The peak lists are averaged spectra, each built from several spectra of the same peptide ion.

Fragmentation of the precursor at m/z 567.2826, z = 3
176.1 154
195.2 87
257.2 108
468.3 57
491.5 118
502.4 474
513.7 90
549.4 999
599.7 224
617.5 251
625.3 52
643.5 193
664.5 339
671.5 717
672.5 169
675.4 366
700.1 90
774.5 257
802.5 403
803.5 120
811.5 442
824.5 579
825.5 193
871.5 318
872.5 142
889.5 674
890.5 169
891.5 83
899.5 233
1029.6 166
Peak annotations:
y2-NH3 or a2: 257.2
b4-NH3: 468.3
y4: 502.4
b8^2: 513.7
y5: 617.5
a5: 643.5
b11^2: 664.5
b5: 671.5
b5+i: 672.5
a6: 774.5
b6: 802.5
b6+i: 803.5
y7: 811.5
b7-H2O: 871.5
b7-H2O+i: 872.5
b7: 889.5
b7+i: 890.5
y9: 1029.6
Matches: {"RQTVWMSHGDEVVR": 0.99}
Calculated monoisotopic mass: 1698.8260 Da; Bond coverage: 7 of 13; Residues whose order the peaks leave open: R1-W5, V12-R14

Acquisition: The material is from Zea mays. Precursor fragmentation: HCD. MS2 resolution: low (0.5 m/z tolerance).